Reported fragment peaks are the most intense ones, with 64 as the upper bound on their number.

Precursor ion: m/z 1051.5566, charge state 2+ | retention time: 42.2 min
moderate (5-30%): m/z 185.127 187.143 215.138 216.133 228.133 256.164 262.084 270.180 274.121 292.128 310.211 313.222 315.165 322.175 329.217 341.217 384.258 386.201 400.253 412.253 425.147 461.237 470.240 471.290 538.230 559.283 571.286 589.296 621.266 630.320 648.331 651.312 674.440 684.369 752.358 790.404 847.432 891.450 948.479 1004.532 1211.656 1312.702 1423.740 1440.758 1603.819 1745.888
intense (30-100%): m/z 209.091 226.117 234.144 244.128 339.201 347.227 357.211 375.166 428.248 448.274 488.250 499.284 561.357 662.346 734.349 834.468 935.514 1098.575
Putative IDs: {"DKIAAYQTLYTC(+57.02)LLTISK": "confident"}
Mods: carbamidomethylation on C12 | Calculated mass: 2101.1129 Da | Share of listed intensity explained: 74% | Bonds covered: 15 of 17 | Protein match: Isoleucine--tRNA ligase (ileS, A5FM29) | Residues: 827-844 | Neutral mass: 2101.099 Da | Order taken from the database: D1-K2, S17-K18
Annotation:
185.127 → internal IA
187.143 → internal TL-CO
215.138 → internal TL
216.133 → a_2
226.117 → b_2-H2O
234.144 → y_2
244.128 → b_2
256.164 → internal IAA
262.084 → internal TC(+57.02)
274.121 → internal C(+57.02)L
292.128 → internal YQ
313.222 → internal KIA
329.217 → a_3
339.201 → b_3-H2O
347.227 → y_3
357.211 → b_3
375.166 → internal TC(+57.02)L
384.258 → internal KIAA
400.253 → a_4
425.147 → internal YTC(+57.02)
428.248 → b_4
448.274 → y_4
471.290 → a_5
488.250 → internal TC(+57.02)LL
499.284 → b_5
538.230 → internal LYTC(+57.02)
561.357 → y_5
662.346 → b_6
674.440 → y_6
790.404 → b_7
834.468 → y_7
891.450 → b_8
935.514 → y_8
1004.532 → b_9
1098.575 → y_9
1211.656 → y_10
1312.702 → y_11
1423.740 → y_12-NH3
1440.758 → y_12
1603.819 → y_13
1745.888 → y_15

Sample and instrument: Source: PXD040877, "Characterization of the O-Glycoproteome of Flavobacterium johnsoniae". Sampled organism(s): Flavobacterium johnsoniae UW101. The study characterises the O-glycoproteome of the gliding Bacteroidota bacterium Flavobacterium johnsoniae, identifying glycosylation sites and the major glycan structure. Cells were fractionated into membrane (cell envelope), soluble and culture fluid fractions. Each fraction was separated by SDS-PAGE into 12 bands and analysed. Conditions of this sample: strain: UW101; material: soluble fraction; extract: SDS-PAGE gel bands, trypsin digest. The sample was digested using trypsin. For these measurements the instrument was Orbitrap Fusion Lumos.